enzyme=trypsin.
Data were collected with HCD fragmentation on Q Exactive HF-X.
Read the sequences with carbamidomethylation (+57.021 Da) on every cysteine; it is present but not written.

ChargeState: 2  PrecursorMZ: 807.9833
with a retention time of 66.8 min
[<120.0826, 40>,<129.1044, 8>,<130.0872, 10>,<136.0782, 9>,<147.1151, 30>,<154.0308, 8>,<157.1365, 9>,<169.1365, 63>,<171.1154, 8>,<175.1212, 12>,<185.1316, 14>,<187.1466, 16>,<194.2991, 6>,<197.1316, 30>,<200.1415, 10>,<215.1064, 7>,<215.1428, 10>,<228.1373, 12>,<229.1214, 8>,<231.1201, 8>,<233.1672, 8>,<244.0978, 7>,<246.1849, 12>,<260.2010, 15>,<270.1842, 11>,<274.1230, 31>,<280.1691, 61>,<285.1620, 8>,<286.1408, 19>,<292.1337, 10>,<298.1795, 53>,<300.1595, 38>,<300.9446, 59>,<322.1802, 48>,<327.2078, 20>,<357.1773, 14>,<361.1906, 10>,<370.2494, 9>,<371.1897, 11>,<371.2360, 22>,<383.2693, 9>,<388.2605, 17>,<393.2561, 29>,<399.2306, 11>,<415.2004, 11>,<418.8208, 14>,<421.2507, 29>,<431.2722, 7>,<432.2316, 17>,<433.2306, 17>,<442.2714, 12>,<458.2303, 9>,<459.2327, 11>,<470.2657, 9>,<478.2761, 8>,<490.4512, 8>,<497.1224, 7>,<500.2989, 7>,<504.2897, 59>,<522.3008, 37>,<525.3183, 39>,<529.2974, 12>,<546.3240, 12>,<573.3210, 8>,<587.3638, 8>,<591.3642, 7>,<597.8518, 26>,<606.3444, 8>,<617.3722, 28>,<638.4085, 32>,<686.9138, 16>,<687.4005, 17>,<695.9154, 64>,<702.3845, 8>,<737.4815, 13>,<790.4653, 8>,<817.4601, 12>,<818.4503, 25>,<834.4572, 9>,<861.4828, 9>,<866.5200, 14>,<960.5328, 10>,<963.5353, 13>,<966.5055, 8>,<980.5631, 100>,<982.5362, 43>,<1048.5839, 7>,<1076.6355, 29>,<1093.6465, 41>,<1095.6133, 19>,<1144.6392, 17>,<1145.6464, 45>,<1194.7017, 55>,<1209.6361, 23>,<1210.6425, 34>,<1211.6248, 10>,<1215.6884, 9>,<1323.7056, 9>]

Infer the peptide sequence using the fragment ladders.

For the precursor at m/z 807.9833 in charge state 2+, the neutral mass is 1613.952 Da.

Series: y; read from: C-terminus; start: water plus a proton (19.018):
y1 147.1151: +128.0973 = K
y2 260.2010: +113.0859 = L/I
y3 388.2605: +128.0595 = Q
y4 525.3183: +137.0578 = H
y5 638.4085: +113.0902 = L/I
y6 737.4815: +99.0730 = V
y7 866.5200: +129.0385 = E
y8 980.5631: +114.0431 = N
y9 1093.6465: +113.0834 = L/I
y10 1194.7017: +101.0552 = T
Subtract the last y ion from the whole peptide (MH+): 420.26 = a stretch of undetermined residues

b series, N-terminal residue first, counted from a proton (1.007):
b? 322.1802: +321.1729 = a stretch of undetermined residues
b? 421.2507: +99.0705 = V
b? 522.3008: +101.0501 = T

These singly charged ions give only part of the sequence: [321.1729]VTLNEVLHQLK. Any L could be I.

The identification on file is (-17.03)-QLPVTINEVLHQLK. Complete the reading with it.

- (-17.03)-QLP: calculated 321.169, observed 321.1729
Whole peptide: calculated 1613.914 Da, measured 1613.952.

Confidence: fairly confident
What each peak is: y1 (147.1151), y2 (260.2010), y3 (388.2605), y4 (525.3183), y5 (638.4085), y6 (737.4815), y7 (866.5200), y8 (980.5631), y9 (1093.6465), y10 (1194.7017), y10 2+ (597.8518), y12 2+ (695.9154), b3 (322.1802), b4 (421.2507), b5 (522.3008), y1-H2O (129.1044), y1-NH3 (130.0872), y3-H2O (370.2494), y3-NH3 (371.2360), y8-NH3 (963.5353), y9-NH3 (1076.6355), y12-H2O 2+ (686.9138), y12-NH3 2+ (687.4005), b5-H2O (504.2897), b6-H2O (617.3722), b11-NH3 (1210.6425), a2 (197.1316), a4 (393.2561), internal TI-CO (187.1466), internal IN-CO (200.1415), internal TI (215.1428), internal IN (228.1373), internal EV (229.1214), internal NE (244.0978), internal PVT-H2O (280.1691), internal PVT (298.1795), internal TINE (458.2303)